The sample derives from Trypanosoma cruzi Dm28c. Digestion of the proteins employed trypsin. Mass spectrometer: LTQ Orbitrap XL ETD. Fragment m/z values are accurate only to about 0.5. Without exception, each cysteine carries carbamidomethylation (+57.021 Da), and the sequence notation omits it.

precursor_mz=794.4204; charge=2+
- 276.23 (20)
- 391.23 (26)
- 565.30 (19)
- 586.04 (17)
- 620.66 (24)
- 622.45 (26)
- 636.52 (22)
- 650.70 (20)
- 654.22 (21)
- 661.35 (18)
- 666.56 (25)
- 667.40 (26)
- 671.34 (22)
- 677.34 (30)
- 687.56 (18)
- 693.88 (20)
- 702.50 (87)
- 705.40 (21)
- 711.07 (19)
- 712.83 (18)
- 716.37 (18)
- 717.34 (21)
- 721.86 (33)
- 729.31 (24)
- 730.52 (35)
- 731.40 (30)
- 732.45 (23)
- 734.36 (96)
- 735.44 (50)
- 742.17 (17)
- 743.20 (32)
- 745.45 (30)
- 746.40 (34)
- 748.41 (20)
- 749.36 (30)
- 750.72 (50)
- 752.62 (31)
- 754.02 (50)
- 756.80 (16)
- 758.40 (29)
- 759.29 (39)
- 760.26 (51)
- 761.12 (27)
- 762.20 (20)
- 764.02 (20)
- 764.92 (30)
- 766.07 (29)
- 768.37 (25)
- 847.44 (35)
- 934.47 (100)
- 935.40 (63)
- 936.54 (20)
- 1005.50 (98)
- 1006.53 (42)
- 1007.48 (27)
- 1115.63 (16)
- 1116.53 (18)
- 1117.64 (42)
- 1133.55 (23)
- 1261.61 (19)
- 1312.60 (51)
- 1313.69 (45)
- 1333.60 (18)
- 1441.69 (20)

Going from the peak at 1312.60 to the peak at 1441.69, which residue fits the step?
Peak-to-peak difference 129.09; matches glutamate (E), residue mass 129.04.

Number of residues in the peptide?
Number of residues: 16.

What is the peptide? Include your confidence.
ALAAQQASLGSAKDEK
Estimated probability: 99%

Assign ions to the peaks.
y(9) = 934.47; y(10) = 1005.50; y(7) = 734.36; y(14)++ = 702.50; y(9) iso1 = 935.40; b(14) = 1312.60; y(7) iso1 = 735.44; b(14) iso1 = 1313.69; y(10) iso1 = 1006.53; y(15)++ = 759.29; y(8) = 847.44; y(6) = 677.34; y(12)-H2O++ = 622.45; y(3) = 391.23; y(11) = 1133.55; y(7)-NH3 = 717.34; b(7) = 654.22; y(2) = 276.23; b(15) = 1441.69; b(6)-H2O = 565.30; y(12) = 1261.61; y(7)-H2O = 716.37; y(11)-NH3 = 1116.53